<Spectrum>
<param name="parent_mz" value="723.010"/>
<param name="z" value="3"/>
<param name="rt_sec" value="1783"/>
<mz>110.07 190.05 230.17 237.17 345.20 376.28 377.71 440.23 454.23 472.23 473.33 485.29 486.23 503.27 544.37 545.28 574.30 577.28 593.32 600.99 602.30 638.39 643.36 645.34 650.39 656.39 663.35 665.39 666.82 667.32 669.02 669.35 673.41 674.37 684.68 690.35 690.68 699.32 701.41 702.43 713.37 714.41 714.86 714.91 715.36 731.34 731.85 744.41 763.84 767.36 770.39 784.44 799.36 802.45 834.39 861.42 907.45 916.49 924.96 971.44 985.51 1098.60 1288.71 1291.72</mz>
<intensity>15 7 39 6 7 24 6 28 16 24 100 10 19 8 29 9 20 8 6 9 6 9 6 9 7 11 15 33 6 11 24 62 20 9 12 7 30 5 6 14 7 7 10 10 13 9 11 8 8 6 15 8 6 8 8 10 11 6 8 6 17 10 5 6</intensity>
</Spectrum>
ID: [+42.0106]-M[+15.9949]DDK[+229.1629]GHLS[+79.9663]NEEAPK[+229.1629]
How sure: almost certain, 99%
PTMs: acetylation on the N-terminus, oxidation on M1, a TMT 6/10/11-plex tag on K4, phosphorylation on S8 and a TMT 6/10/11-plex tag on K14
Intensity explained: 43%
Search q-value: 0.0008
Protein match: Death-inducer obliterator 1 (Dido1, Q8C9B9)
Annotation:
110.07: immonium H
190.05: b1
230.17: whole tag
237.17: y2^2+
376.28: y1
473.33: y2
486.23: b6^2+
544.37: y3
577.28: b8-H3PO4^2+
645.34: int. DDK[+229.1629]G
667.32: y9^2+
673.41: y4
690.35: parent-H3PO4^3+
713.37: b4-CH4SO
770.39: b5-CH4SO
784.44: y5-H2O
802.45: y5
834.39: b5
907.45: b6-CH4SO
916.49: y6
971.44: b6
985.51: y7-H3PO4
1098.60: y8-H3PO4

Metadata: Taxonomy: Mus musculus. Conditions of this sample: strain: C57BL/6J; material: quadriceps muscle; extract: TiO2 phosphopeptide enrichment (acetyl-lysine flow-through); sex: male; mixed groups: young, aged, aged + Corylin, pooled reference. Proteolysis: trypsin. Measurements were performed with Orbitrap Fusion Lumos as the instrument.